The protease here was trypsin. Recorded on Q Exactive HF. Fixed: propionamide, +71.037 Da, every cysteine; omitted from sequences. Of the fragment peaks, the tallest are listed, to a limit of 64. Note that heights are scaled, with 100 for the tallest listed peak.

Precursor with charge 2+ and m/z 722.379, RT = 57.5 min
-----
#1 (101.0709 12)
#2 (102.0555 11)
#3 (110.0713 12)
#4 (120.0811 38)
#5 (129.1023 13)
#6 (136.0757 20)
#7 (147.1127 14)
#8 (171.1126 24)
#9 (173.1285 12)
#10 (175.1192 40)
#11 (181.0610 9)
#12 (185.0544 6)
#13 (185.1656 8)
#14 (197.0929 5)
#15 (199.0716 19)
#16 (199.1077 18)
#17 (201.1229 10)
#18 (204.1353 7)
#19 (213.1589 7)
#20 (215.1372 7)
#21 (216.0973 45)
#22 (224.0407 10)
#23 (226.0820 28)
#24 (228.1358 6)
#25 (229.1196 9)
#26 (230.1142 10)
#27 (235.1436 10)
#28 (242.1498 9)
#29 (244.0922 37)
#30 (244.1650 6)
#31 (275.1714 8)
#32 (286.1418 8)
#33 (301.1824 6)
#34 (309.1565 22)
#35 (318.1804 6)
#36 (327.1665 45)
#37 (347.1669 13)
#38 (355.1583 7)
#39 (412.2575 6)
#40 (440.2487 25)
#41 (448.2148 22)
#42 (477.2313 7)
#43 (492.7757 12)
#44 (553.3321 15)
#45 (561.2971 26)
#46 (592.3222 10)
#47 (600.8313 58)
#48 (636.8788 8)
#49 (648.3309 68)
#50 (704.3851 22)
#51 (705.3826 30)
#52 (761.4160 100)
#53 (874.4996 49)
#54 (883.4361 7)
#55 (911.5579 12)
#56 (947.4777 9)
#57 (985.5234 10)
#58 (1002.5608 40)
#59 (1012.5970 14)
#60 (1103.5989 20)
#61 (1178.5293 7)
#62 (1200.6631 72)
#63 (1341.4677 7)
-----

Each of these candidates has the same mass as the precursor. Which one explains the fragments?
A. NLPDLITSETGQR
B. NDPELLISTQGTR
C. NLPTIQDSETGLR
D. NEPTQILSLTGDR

Candidate D.

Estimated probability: 99%
Assignments:
y1: 175.1192
y3: 347.1669
y4: 448.2148
y5: 561.2971
y6: 648.3309
y7: 761.4160
y8: 874.4996
y9: 1002.5608
y10: 1103.5989
y11: 1200.6631
y11 2+: 600.8313
b2: 244.0922
y9-NH3: 985.5234
y9-H2O 2+: 492.7757
y11-NH3 2+: 592.3222
b2-H2O: 226.0820
a2: 216.0973
internal PT-CO: 171.1126
internal LS-CO: 173.1285
internal PT: 199.1077
internal LS: 201.1229
internal LT: 215.1372
internal TQ: 230.1142
internal QI: 242.1498
internal PTQ-H2O: 309.1565
internal PTQ: 327.1665
internal PTQI: 440.2487
internal PTQIL: 553.3321
immonium Q: 101.0709
immonium E: 102.0555